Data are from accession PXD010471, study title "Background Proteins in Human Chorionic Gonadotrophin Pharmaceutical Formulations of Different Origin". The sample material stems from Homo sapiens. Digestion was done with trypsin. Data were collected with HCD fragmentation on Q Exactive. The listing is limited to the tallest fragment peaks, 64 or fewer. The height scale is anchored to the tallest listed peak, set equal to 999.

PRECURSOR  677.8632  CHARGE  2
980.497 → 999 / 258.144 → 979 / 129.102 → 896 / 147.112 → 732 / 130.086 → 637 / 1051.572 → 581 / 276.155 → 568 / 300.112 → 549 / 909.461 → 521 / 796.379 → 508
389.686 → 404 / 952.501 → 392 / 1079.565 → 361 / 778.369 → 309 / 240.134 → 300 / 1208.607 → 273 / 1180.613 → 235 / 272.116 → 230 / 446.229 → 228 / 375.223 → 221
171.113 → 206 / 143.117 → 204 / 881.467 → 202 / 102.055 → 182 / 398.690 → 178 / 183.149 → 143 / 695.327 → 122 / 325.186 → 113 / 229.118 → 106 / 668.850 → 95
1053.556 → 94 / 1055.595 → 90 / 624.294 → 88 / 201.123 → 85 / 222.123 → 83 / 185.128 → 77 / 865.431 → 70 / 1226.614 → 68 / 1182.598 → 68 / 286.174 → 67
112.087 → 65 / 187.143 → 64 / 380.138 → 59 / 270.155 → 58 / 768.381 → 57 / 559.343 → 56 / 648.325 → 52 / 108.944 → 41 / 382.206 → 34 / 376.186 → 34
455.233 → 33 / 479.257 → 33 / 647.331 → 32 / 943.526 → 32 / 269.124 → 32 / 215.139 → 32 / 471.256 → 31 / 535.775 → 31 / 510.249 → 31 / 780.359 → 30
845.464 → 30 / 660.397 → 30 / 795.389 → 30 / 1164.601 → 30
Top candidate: C[Pyro-carbamidomethyl]RPINATLAVEK
Reliability: likely, 75%
Lower-ranked matches: another sequence or form, unlikely, 25%
Matched peaks:
- y1+ +K, 147.112
- y2+ +E, 276.155
- y3+ +V, 375.223
- y5+ +LA, 559.343
- y6+ +T, 660.397
- y8+ +NA, 845.464
- b2+ +C[Pyro-carbamidomethyl]R, 300.112
- b4+ +PI, 510.249
- b5+ +N, 624.294
- b6+ +A, 695.327
- b7+ +T, 796.379
- b7++, 398.690
- b8+ +L, 909.461
- b8++, 455.233
- b9+ +A, 980.497
- b10+ +V, 1079.565
- b11+ +E, 1208.607
- y1-H2O+, 129.102
- y1-NH3+, 130.086
- y2-H2O+, 258.144
- b3-NH3+, 380.138
- b7-H2O+, 778.369
- b7-H2O++, 389.686
- b8-H2O++, 446.229
- a2+, 272.116
- a7+, 768.381
- a8+, 881.467
- a9+, 952.501
- a10+, 1051.572
- a11+, 1180.613
- p-H2O++, 668.850
- internal-AV-CO, 143.117
- internal-AV, 171.113
- internal-LA, 185.128
- internal-TL-CO, 187.143
- internal-VE-CO, 201.123
- internal-TL, 215.139
- internal-VE, 229.118
- internal-ATL, 286.174
- internal-PIN, 325.186
- E immonium, 102.055
- R-NH3 immonium, 112.087